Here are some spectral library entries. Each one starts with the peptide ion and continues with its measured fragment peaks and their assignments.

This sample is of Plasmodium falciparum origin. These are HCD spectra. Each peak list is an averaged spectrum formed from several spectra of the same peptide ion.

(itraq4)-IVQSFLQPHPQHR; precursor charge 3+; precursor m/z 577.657
Masse 136.075, Int. 6; Masse 145.109, Int. 21 = cleaved tag; Masse 175.119, Int. 14 = y1; Masse 235.119, Int. 14; Masse 282.107, Int. 6; Masse 288.202, Int. 7; Masse 289.210, Int. 8; Masse 291.215, Int. 48; Masse 345.224, Int. 10; Masse 362.252, Int. 13;
Masse 390.283, Int. 9; Masse 405.257, Int. 11; Masse 454.278, Int. 32; Masse 456.269, Int. 8; Masse 458.273, Int. 45; Masse 484.006, Int. 7; Masse 485.319, Int. 13 = b3; Masse 487.264, Int. 18; Masse 520.278, Int. 5; Masse 537.289, Int. 100 = y4;
Masse 543.364, Int. 6; Masse 549.326, Int. 18; Masse 551.331, Int. 86; Masse 554.341, Int. 16 = b4-H2O; Masse 561.327, Int. 16; Masse 571.361, Int. 19; Masse 572.356, Int. 24 = b4; Masse 600.346, Int. 7; Masse 644.669, Int. 13; Masse 662.365, Int. 13;
Masse 673.420, Int. 8; Masse 674.348, Int. 11 = y5; Masse 682.365, Int. 6; Masse 683.394, Int. 9; Masse 685.400, Int. 53; Masse 701.410, Int. 21 = b5-H2O; Masse 719.421, Int. 9 = b5; Masse 771.401, Int. 52 = y6; Masse 832.505, Int. 6 = b6; Masse 899.457, Int. 6 = y7
Confidence: very strong, 99%

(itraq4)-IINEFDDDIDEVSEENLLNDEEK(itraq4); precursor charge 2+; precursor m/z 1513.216
Masse 110.072, Int. 21; Masse 127.087, Int. 11; Masse 129.103, Int. 9; Masse 136.077, Int. 21; Masse 145.109, Int. 73 = cleaved tag; Masse 158.057, Int. 9; Masse 175.120, Int. 20; Masse 200.141, Int. 9 = int. IN-CO; Masse 201.124, Int. 9 = int. DI-CO; Masse 202.083, Int. 9;
Masse 212.104, Int. 14; Masse 226.084, Int. 11 = int. NE-H2O; Masse 228.135, Int. 15 = int. IN; Masse 228.182, Int. 17; Masse 229.094, Int. 12; Masse 229.120, Int. 9 = int. DI; Masse 230.199, Int. 31 = a1; Masse 244.094, Int. 22 = int. NE; Masse 245.079, Int. 11 = int. DE; Masse 258.194, Int. 59 = b1;
Masse 291.216, Int. 100 = y1; Masse 357.179, Int. 10 = int. INE; Masse 371.279, Int. 29 = b2; Masse 385.258, Int. 10; Masse 402.249, Int. 19 = y2-H2O; Masse 420.259, Int. 37 = y2; Masse 531.293, Int. 36 = y3-H2O; Masse 549.304, Int. 38 = y3; Masse 586.372, Int. 15 = a4; Masse 614.366, Int. 58 = b4;
Masse 664.330, Int. 26 = y4; Masse 761.351, Int. 8 = y5-NH3; Masse 761.436, Int. 12 = b5; Masse 778.374, Int. 37 = y5; Masse 807.451, Int. 22; Masse 876.464, Int. 15 = b6; Masse 891.459, Int. 25 = y6; Masse 991.487, Int. 13 = b7; Masse 1106.520, Int. 24 = b8; Masse 1463.689, Int. 9
Confidence: very strong, 99%